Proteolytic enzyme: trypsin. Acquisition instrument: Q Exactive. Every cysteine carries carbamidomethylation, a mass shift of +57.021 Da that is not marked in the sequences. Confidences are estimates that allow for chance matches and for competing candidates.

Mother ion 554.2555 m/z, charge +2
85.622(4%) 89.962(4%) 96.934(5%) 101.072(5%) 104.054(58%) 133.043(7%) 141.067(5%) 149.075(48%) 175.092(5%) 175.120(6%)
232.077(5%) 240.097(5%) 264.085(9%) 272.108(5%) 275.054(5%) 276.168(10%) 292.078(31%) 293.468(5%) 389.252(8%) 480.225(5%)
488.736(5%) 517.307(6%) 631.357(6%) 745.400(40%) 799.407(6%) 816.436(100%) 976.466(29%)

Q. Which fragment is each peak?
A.
175.120 y1+ +R
276.168 y2+ +T
389.252 y3+ +L
517.307 y4+ +Q
631.357 y5+ +N
745.400 y6+ +N
816.436 y7+ +A
976.466 y8+ +C
488.736 y8++
292.078 b2+ +MC
799.407 y7-NH3+
480.225 y8-NH3++
264.085 a2+
232.077 int CA
101.072 imm Q
104.054 imm M
133.043 imm C(cam)

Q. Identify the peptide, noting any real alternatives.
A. MCANNQLTR, probability 0.99

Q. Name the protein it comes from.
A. Small ribosomal subunit protein mL104 (rPPR9) (PNM1, Q9FME4), residues 439 to 447 (shared; other genes: 1).

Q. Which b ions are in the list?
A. b2.

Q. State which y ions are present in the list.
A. y1, y2, y3, y4, y5, y6, y7 and y8.

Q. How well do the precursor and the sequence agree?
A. theoretical_mz=554.2553; error=+0.3 ppm.